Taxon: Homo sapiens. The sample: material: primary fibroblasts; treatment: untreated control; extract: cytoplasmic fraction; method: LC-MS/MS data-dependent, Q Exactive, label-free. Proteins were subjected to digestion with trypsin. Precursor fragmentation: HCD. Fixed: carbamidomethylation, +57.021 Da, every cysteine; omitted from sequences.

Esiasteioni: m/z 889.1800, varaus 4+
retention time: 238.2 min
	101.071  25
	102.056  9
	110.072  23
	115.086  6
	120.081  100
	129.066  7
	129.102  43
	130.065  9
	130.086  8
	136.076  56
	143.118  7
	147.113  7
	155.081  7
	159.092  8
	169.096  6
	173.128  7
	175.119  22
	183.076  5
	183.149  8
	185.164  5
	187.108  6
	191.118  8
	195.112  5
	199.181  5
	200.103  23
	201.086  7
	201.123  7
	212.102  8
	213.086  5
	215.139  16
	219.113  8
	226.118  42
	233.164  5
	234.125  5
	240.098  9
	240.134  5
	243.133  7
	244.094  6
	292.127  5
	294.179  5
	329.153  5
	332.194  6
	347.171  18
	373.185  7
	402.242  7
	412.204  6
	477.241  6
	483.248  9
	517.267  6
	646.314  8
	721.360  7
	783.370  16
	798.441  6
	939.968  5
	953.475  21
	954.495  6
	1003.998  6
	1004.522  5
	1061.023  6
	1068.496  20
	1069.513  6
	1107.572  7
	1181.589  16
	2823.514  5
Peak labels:
- 101.071: Imm-Q
- 102.056: Imm-E
- 110.072: Imm-H
- 120.081: Imm-F
- 136.076: Imm-Y
- 169.096: int AP
- 175.119: y1
- 191.118: a2
- 215.139: int EL-CO
- 219.113: b2
- 226.118: int PQ
- 243.133: int EL
- 244.094: int QD
- 292.127: int YQ
- 332.194: int LAF
- 373.185: int PQF
- 402.242: y3
- 477.241: y8^2+
- 517.267: y4
- 646.314: y5
- 783.370: y6
- 953.475: y8
- 1068.496: y9
- 1181.589: y10
Top candidate: FAPQFSGYQQQDCQELLAFLLDGLHEDLNR picked at isotope +1 (90%)
Elemental formula: C158H234N42O50S; Share of listed intensity explained: 58%; Bonds covered: 9 of 29; Species: Homo sapiens; Measured neutral mass: 3552.691 Da (M+1 peak); Residues whose order the peaks leave open: F1-A2, P3-L20, G23-L24, L28-N29